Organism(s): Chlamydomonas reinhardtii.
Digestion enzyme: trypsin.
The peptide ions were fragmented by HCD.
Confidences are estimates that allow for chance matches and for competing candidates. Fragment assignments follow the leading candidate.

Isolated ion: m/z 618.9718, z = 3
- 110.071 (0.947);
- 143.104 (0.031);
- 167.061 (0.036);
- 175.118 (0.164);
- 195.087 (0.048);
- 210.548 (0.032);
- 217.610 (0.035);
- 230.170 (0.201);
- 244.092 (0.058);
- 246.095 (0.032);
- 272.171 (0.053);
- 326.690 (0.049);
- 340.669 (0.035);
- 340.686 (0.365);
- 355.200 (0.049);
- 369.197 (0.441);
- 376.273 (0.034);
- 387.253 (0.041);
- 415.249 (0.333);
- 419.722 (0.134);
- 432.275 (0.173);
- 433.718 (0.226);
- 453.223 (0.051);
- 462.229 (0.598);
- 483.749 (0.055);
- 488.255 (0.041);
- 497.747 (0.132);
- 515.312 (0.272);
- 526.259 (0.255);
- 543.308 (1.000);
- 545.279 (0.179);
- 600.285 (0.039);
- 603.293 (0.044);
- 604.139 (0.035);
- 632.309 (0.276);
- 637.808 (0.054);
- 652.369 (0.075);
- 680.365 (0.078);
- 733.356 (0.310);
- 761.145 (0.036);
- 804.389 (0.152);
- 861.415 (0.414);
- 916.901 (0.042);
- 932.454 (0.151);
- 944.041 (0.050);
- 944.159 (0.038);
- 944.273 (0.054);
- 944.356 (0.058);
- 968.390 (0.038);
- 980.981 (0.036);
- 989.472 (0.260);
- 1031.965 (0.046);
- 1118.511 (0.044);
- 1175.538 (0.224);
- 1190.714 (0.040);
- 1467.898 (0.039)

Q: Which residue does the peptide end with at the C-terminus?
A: That is arginine (R).

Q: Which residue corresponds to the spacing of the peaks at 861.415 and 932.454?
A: The gap amounts to 71.039; the matching residue is alanine (A) at residue mass 71.037.

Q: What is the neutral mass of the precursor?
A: With 1.00728 as the proton mass, (m/z − 1.00728) × 3 = 1853.894 Da.

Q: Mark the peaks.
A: 175.118 = y1 +R, 488.255 = y6, 545.279 = y7 +G, 632.309 = y8 +S, 733.356 = y9 +T, 804.389 = y10 +A, 861.415 = y11 +G, 932.454 = y12 +A, 989.472 = y13 +G, 1118.511 = y14 +E, 1175.538 = y15 +G, 415.249 = b3 +[TMT6plex]-GGA, 543.308 = b4 +Q, 680.365 = b5 +H, 340.686 = b5²⁺, 369.197 = b6²⁺ +G, 433.718 = b7²⁺ +E, 462.229 = b8²⁺ +G, 497.747 = b9²⁺ +A, 526.259 = b10²⁺ +G, 453.223 = b8-H2O²⁺, 603.293 = b12-H2O²⁺, 387.253 = a3, 515.312 = a4, 652.369 = a5, 195.087 = internal HG, 244.092 = internal GEG, 110.071 = Imm-H, 230.170 = intact tag

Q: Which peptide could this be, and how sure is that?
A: [TMT6plex]-GGAQHGEGAGATSGGGAAGR, 0.99